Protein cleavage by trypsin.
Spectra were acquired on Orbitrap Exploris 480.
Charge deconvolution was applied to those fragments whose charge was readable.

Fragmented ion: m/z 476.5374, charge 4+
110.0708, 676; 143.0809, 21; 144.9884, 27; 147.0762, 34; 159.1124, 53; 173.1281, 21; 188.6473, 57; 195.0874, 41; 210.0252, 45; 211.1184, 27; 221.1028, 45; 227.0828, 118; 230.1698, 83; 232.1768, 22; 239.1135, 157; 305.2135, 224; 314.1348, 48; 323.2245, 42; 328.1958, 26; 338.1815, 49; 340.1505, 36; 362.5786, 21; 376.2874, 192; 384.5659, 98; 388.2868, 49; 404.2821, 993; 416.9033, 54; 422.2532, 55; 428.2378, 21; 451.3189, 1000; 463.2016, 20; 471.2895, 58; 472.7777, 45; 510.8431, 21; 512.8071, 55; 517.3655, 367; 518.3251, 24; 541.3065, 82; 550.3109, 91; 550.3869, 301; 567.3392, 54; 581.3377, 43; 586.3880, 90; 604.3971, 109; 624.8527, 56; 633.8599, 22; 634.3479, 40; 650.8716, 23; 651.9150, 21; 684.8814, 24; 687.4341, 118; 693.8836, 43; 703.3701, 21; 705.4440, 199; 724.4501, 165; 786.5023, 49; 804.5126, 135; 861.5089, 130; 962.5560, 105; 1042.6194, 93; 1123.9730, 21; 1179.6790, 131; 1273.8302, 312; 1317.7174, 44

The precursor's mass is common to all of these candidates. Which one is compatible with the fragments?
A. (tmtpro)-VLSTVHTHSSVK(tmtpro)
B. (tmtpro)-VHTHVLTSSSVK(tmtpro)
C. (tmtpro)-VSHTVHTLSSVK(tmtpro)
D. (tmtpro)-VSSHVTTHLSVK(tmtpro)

A. b and y ion matches: 16 for A, 6 for B, 6 for C and 4 for D.

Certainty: very high, 99%
Peaks accounted for: immonium H = 110.0708; internal HT-CO = 211.1184; internal HT-H2O = 221.1028; internal HT = 239.1135; cleaved tag = 305.2135; internal TVH = 338.1815; a1 = 376.2874; b1 = 404.2821; y5-H2O^2 = 422.2532; y1 = 451.3189; internal HTHS = 463.2016; b6^2 = 471.2895; y6-H2O^2 = 472.7777; b7-H2O^2 = 512.8071; b2 = 517.3655; y7-H2O^2 = 541.3065; y7^2 = 550.3109; y2 = 550.3869; b8-H2O^2 = 581.3377; b3-H2O = 586.3880; b3 = 604.3971; b9-H2O^2 = 624.8527; b9^2 = 633.8599; y10-H2O^2 = 684.8814; b4-H2O = 687.4341; y10^2 = 693.8836; b4 = 705.4440; y4 = 724.4501; b5-H2O = 786.5023; b5 = 804.5126; y5 = 861.5089; y6 = 962.5560; b7 = 1042.6194; b8 = 1179.6790